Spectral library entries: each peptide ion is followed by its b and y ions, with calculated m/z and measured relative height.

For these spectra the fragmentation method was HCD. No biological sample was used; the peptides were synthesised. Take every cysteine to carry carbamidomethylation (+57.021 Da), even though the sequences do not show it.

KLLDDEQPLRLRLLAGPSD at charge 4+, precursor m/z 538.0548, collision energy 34
611.363;100 (b16³⁺)
134.045;70 (y1)
654.393;32 (y12²⁺)
672.725;27 (b18³⁺)
242.186;8 (b2)
916.541;8 (b16²⁺)
585.324;7 (b5)
221.077;6 (y2)
643.714;6 (b17³⁺)
355.270;5 (b3)
470.297;5 (b4)
592.356;4 (b15³⁺)
714.367;4 (b6)
318.130;3 (y3)
493.288;3 (b12³⁺)
661.377;3 (b11²⁺)
718.423;3 (y13²⁺)
568.677;2 (b14³⁺)
782.944;1 (y14²⁺)

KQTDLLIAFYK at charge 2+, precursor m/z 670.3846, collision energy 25
1083.609;100 (y9)
1211.667;80 (y10)
310.176;40 (y2)
528.282;40 (y4)
1030.593;40 (b9)
597.332;20 (b10²⁺)
641.366;20 (y5)
867.534;20 (y7)
883.525;20 (b8)

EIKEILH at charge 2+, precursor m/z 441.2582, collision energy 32
156.077;100 (y1)
269.161;22 (y2)
639.382;21 (y5)
511.287;18 (y4)
320.195;14 (y5²⁺)
382.245;9 (y3)
371.229;8 (b3)
243.134;6 (b2)
500.271;5 (b4)
376.737;4 (y6²⁺)
613.356;2 (b5)

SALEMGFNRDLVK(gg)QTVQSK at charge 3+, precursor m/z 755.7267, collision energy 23
867.468;100 (y14²⁺)
932.989;96 (y15²⁺)
997.510;72 (y16²⁺)
1054.052;28 (y17²⁺)
401.203;26 (b4)
272.160;24 (b3)
932.516;20 (y7)
838.958;18 (y13²⁺)
159.076;16 (b2)
690.378;15 (y6)
466.762;14 (y7²⁺)
765.423;12 (y12²⁺)
234.145;9 (y2)
532.244;9 (b5)
562.320;9 (y5)
1333.657;9 (b12)
362.203;8 (y3)
788.401;8 (b13²⁺)
561.256;6 (b10²⁺)
1031.584;6 (y8)
1234.589;6 (b11)
516.296;5 (y8²⁺)
572.838;5 (y9²⁺)
617.798;5 (b11²⁺)
667.332;5 (b12²⁺)
461.272;4 (y4)
852.430;4 (b14²⁺)
1121.504;4 (b10)
589.265;3 (b6)
1016.518;3 (b17²⁺)
147.113;2 (y1)
902.954;2 (b15²⁺)
952.488;2 (b16²⁺)
708.402;1 (y11²⁺)

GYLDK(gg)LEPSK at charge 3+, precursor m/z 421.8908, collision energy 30
331.198;100 (y3)
221.092;28 (b2)
573.324;28 (y5)
147.113;27 (y1)
234.145;25 (y2)
460.240;17 (y4)
930.489;15 (y7)
408.235;9 (y6²⁺)
522.290;9 (y8²⁺)
815.462;9 (y6)
465.748;7 (y7²⁺)
691.341;6 (b5)
166.102;3 (y3²⁺)
334.176;3 (b3)
287.166;2 (y5²⁺)

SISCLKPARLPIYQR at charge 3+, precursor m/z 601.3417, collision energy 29
801.451;100 (y13²⁺)
557.330;25 (y9²⁺)
677.919;18 (y11²⁺)
621.378;17 (y10²⁺)
757.935;14 (y12²⁺)
201.123;10 (b2)
175.119;3 (y1)
676.378;3 (y5)
288.155;2 (b3)
789.462;2 (y6)

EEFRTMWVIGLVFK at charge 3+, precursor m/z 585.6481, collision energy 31
563.355;100 (y5)
676.439;93 (y6)
294.181;49 (y2)
775.508;40 (y7)
980.429;35 (b7)
794.350;34 (b6)
147.113;26 (y1)
1079.498;18 (b8)
393.250;15 (y3)
961.587;15 (y8)
748.926;8 (y12²⁺)
338.723;7 (y6²⁺)
506.334;6 (y4)
540.253;6 (b8²⁺)

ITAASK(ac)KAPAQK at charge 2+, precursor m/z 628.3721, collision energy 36
443.261;100 (y4)
514.298;52 (y5)
899.531;42 (y8)
642.393;38 (y6)
571.830;36 (y11²⁺)
1041.605;35 (y10)
215.139;31 (b2)
521.306;31 (y10²⁺)
970.568;31 (y9)
485.788;27 (y9²⁺)
147.113;25 (y1)
450.269;20 (y8²⁺)
813.483;20 (b8)
275.171;15 (y2)
812.499;15 (y7)
286.176;13 (b3)
346.208;12 (y3)
1142.653;10 (y11)
357.213;7 (b4)
614.351;5 (b6)
981.573;5 (b10)
406.753;4 (y7²⁺)
407.245;1 (b8²⁺)
742.446;1 (b7)
1109.631;1 (b11)

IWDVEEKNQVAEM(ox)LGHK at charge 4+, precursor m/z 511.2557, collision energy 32
801.392;100 (y7)
147.113;48 (y1)
730.355;48 (y6)
415.198;31 (b3)
601.313;31 (y5)
900.461;31 (y8)
635.832;30 (y11²⁺)
700.354;28 (y12²⁺)
300.171;27 (b2)
341.193;26 (y3)
764.875;26 (y13²⁺)
454.277;21 (y4)
401.200;20 (y7²⁺)
1028.519;15 (y9)
871.923;14 (y15²⁺)
284.172;9 (y2)
450.727;9 (b7²⁺)
514.266;9 (b4)
643.309;8 (b5)
1014.489;8 (b8)
621.312;7 (b10²⁺)
514.763;6 (y9²⁺)

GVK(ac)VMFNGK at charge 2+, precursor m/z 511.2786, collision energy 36
596.286;100 (y5)
695.354;71 (y6)
327.203;63 (b3)
318.177;59 (y3)
465.246;58 (y4)
204.134;33 (y2)
865.460;31 (y7)
157.097;27 (b2)
147.113;19 (y1)
433.234;9 (y7²⁺)
426.271;1 (b4)

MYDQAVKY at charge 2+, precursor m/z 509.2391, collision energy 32
310.176;100 (y2)
723.367;69 (y6)
886.430;52 (y7)
182.081;34 (y1)
409.245;21 (y3)
608.340;18 (y5)
480.282;16 (y4)
410.138;14 (b3)
609.234;14 (b5)
295.111;12 (b2)
538.197;5 (b4)
443.719;1 (y7²⁺)
708.302;1 (b6)